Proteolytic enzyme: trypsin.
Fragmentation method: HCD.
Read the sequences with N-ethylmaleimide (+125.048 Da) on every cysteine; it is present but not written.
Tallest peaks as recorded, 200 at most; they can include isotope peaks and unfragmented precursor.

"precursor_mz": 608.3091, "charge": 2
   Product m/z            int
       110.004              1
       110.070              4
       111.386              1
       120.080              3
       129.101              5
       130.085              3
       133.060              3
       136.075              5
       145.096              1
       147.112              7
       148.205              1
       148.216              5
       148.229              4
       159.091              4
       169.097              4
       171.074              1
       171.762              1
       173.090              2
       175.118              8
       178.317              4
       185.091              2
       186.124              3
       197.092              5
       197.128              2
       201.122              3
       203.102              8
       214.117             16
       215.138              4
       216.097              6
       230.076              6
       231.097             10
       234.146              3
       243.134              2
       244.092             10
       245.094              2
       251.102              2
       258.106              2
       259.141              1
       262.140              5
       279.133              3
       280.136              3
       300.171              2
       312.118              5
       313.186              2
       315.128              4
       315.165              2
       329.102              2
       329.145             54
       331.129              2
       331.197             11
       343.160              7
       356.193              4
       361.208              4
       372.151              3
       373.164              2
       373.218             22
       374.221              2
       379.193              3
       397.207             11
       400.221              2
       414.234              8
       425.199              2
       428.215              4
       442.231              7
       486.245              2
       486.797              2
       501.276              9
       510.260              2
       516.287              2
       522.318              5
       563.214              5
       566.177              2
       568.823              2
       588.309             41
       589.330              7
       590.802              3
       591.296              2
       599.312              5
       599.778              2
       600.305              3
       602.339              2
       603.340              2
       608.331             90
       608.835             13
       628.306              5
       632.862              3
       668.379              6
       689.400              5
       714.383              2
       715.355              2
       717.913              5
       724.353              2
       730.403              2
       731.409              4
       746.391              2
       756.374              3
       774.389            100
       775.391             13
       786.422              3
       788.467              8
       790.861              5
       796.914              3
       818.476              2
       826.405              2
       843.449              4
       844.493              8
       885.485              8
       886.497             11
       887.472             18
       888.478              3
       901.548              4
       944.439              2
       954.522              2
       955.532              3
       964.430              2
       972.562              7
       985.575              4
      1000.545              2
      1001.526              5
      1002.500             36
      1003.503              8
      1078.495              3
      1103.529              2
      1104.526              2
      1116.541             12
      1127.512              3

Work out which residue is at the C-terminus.
Residue: arginine (R).

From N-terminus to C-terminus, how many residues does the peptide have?
10 residues in total.

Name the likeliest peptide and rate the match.
VNDIWSQPTR [secure]

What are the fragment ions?
159.091 -> immonium W, 175.118 -> y1+, 186.124 -> a2+, 197.092 -> b2-NH3+, 214.117 -> b2+, 216.097 -> internal SQ, 230.076 -> internal ND, 259.141 -> y2-NH3+, 300.171 -> internal IW, 312.118 -> b3-NH3+, 329.145 -> b3+, 343.160 -> internal NDI, 356.193 -> y3-NH3+, 373.218 -> y3+, 374.221 -> y3+ iso1, 414.234 -> a4+, 425.199 -> b4-NH3+, 442.231 -> b4+, 501.276 -> y4+, 588.309 -> y5+, 628.306 -> b5+, 756.374 -> y6-H2O+, 774.389 -> y6+, 775.391 -> y6+ iso1, 887.472 -> y7+, 888.478 -> y7+ iso1, 1002.500 -> y8+, 1003.503 -> y8+ iso1, 1116.541 -> y9+

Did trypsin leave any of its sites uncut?
It has none.